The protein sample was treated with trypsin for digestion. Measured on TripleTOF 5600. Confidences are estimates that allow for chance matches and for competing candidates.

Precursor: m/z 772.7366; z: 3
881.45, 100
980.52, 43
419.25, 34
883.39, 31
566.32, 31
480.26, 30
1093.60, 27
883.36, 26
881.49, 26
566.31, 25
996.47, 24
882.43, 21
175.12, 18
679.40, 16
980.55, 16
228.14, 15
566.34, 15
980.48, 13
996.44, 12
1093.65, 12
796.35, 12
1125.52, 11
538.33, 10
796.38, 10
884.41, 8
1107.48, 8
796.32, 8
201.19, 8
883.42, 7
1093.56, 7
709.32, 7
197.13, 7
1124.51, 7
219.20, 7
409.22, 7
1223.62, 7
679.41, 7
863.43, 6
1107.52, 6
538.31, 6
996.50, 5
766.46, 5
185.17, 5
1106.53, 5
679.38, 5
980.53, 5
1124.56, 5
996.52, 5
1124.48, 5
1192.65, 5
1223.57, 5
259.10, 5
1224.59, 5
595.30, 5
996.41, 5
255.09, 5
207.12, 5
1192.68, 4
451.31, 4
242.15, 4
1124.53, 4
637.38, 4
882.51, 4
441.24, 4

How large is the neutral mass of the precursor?
2315.188 Da, calculated as (m/z − 1.00728) × 3.

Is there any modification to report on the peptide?
Yes, report an iTRAQ 8-plex tag on the N-terminus.

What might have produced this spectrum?
[iTRAQ8plex]-NFISDVIVQLSSNDASFR, 0.99

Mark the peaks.
int VQ = 228.14, y3 = 409.22, b1 = 419.25, y4 = 480.26, a2 = 538.33, b2 = 566.32, y5 = 595.30, b3 = 679.41, y6 = 709.32, b4 = 766.46, y7 = 796.35, b5 = 881.45, y8 = 883.39, b6 = 980.53, y9 = 996.47, b7 = 1093.60, y10-H2O = 1106.53, y10-NH3 = 1107.52, y10 = 1124.53, b8 = 1192.68, y11 = 1223.62